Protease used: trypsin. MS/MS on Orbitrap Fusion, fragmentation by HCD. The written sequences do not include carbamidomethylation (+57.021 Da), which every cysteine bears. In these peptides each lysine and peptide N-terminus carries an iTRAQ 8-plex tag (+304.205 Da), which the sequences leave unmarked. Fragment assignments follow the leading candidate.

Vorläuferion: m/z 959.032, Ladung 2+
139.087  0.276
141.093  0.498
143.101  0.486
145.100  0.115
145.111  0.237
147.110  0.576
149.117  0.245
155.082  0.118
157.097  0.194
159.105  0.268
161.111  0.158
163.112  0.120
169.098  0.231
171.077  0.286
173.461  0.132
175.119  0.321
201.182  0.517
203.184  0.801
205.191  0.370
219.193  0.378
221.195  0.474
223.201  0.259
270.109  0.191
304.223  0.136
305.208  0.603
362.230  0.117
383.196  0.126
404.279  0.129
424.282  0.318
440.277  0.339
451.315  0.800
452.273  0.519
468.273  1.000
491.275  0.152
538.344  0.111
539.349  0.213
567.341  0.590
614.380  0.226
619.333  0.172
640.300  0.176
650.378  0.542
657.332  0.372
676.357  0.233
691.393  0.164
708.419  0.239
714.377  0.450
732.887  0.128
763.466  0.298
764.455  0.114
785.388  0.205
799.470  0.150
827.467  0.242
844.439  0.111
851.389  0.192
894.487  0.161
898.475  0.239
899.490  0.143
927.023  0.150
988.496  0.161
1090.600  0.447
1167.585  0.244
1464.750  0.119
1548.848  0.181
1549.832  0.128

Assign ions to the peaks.
y1 +K at 451.315 | y3 +QE at 708.419 | y5 +AD at 894.487 | y7 +PV at 1090.600 | b1 +Y at 468.273 | b2 +V at 567.341 | b3 +M[+15.9949] at 714.377 | b4 +L at 827.467 | y3-NH3 at 691.393 | b3-CH4SO at 650.378 | b4-CH4SO at 763.466 | a1 at 440.277 | a2 at 539.349 | a4 at 799.470

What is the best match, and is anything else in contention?
YVM[+15.9949]LPVADQEK [99%]

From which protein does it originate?
Haptoglobin (HP, Q8SPS7), residues 239 to 249 (shared; other genes: 5).

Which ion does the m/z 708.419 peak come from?
The signal at m/z 708.419 is annotated y3: the last 3 residues (QEK), charge 1+.

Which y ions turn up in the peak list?
y1, y3, y5 and y7.